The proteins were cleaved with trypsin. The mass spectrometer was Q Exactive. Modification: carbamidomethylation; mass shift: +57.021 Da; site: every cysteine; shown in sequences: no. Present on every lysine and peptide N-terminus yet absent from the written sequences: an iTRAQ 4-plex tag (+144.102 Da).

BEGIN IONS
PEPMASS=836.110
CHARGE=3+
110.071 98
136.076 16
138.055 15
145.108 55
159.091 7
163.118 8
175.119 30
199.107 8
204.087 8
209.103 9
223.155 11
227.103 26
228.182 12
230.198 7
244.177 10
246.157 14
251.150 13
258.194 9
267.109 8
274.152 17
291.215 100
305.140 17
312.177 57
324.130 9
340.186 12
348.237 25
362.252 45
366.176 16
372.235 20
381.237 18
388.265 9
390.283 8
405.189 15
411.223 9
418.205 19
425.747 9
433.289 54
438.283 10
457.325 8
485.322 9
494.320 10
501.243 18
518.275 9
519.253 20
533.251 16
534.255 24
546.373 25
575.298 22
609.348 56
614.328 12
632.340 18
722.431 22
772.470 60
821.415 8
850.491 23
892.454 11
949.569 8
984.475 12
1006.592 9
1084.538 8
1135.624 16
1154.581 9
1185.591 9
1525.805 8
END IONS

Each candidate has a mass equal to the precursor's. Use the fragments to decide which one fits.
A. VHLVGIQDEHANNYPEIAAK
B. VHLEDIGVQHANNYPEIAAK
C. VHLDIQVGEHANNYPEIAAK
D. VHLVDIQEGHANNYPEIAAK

Candidate C, VHLDIQVGEHANNYPEIAAK. Count of matched b and y ions: 10 for A, 9 for B, 13 for C and 10 for D.

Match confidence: high
Assignments:
291.22 y1
110.07 H immonium
772.47 y6
609.35 b4
145.11 intact tag
433.29 y3
362.25 y2
227.10 internal PE
546.37 y4
850.49 b6
722.43 b5
381.24 b2
136.08 Y immonium
1135.62 b9
366.18 internal HLD
251.15 internal HL
340.19 internal PEI
223.16 internal HL-CO
244.18 b1
494.32 b3
425.75 b6++
209.10 internal HA
324.13 internal GEH
411.22 internal PEIA
267.11 internal EH
199.11 internal PE-CO